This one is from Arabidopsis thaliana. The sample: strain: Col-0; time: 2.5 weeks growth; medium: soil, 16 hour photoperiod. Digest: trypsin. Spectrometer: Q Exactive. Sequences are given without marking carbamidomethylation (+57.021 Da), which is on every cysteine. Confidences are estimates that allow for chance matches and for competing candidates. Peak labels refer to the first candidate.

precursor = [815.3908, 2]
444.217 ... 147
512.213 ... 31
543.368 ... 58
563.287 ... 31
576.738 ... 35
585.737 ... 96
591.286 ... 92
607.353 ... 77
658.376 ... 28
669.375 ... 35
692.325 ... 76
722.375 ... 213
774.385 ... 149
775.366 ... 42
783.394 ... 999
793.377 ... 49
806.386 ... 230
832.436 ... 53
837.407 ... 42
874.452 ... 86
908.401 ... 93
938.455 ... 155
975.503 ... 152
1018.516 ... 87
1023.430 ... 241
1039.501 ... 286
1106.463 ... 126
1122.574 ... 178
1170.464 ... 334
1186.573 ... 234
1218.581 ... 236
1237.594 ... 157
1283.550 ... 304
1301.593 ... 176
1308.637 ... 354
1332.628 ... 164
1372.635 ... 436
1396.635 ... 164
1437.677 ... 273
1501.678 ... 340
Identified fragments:
* 607.353 = y5
* 722.375 = y6
* 837.407 = y7
* 938.455 = y8
* 1039.501 = y9
* 1186.573 = y10
* 1301.593 = y11
* 1372.635 = y12
* 1501.678 = y13
* 444.217 = b4
* 591.286 = b5
* 692.325 = b6
* 793.377 = b7
* 908.401 = b8
* 1023.430 = b9
* 512.213 = b9 2+
* 1170.464 = b10
* 585.737 = b10 2+
* 1283.550 = b11
* 1396.635 = b12
* 658.376 = y6-CH4SO
* 874.452 = y8-CH4SO
* 975.503 = y9-CH4SO
* 1122.574 = y10-CH4SO
* 1237.594 = y11-CH4SO
* 1308.637 = y12-CH4SO
* 1437.677 = y13-CH4SO
* 775.366 = b7-H2O
* 1106.463 = b10-CH4SO
* 576.738 = b10-H2O 2+
* 1332.628 = b12-CH4SO
* 563.287 = a5
* 783.394 = p-CH4SO 2+
* 806.386 = p-H2O 2+
Possible identities:
1) KEADFTTDDM[+15.9949]ILSK (high)
Modified residues: oxidation on M10
Molecular formula: C69H112N16O27S
Monoisotopic mass: 1628.7604 Da
Matched intensity: 91%
Order not fixed by the main ion series: S13-K14